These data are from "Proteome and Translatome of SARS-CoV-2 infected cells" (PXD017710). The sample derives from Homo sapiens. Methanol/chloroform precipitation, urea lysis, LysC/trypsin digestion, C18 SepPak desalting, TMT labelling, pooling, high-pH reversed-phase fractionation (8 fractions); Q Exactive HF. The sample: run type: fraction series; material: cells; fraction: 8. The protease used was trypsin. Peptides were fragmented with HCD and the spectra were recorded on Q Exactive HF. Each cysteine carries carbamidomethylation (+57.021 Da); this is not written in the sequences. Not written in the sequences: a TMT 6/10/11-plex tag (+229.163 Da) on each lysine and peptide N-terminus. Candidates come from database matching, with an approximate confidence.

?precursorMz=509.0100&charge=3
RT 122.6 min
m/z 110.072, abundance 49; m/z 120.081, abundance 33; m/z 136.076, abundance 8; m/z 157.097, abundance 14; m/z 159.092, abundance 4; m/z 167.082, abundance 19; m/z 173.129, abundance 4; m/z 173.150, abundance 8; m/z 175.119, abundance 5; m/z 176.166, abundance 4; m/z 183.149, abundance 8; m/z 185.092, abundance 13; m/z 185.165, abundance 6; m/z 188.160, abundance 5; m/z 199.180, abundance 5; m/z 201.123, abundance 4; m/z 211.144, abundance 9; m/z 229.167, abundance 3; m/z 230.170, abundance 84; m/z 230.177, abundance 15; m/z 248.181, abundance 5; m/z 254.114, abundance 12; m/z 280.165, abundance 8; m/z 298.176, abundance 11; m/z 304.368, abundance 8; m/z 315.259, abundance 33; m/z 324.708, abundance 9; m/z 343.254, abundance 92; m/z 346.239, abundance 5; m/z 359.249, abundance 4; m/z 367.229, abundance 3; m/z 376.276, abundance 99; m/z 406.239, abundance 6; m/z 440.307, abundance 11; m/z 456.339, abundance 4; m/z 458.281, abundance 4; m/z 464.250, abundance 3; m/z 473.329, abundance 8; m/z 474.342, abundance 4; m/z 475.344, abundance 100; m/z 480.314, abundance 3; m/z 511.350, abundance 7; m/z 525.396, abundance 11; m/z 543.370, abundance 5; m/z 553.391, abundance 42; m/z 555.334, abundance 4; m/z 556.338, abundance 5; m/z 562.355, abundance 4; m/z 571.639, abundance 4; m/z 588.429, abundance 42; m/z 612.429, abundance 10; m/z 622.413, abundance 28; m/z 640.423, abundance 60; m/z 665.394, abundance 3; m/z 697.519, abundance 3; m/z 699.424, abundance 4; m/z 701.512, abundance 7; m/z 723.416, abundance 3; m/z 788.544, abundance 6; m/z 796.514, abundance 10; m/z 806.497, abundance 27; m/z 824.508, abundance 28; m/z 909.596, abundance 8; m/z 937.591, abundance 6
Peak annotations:
mz,ion
376.276,y1
475.344,y2
588.429,y3
701.512,y4
788.544,y5
343.254,b1
440.307,b2
553.391,b3
640.423,b4
824.508,b6
937.591,b7
359.249,y1-NH3
622.413,b4-H2O
806.497,b6-H2O
315.259,a1
525.396,a3
612.429,a4
796.514,a6
909.596,a7
157.097,internal-SP-CO
167.082,internal-SP-H2O
173.129,internal-LS-CO
183.149,internal-PL-CO
185.092,internal-SP
201.123,internal-LS
211.144,internal-PL
280.165,internal-PLS-H2O
298.176,internal-PLS
230.170,cleaved tag
Ranking:
  LPLSPSLLVK | 99%
Elemental formula: C67[13C]8H131N13[15N]2O17; Monoisotopic mass: 1524.0056 Da; Mass error: +1.7 ppm; Bonds covered: 9 of 9; Measured neutral mass: 1524.008 Da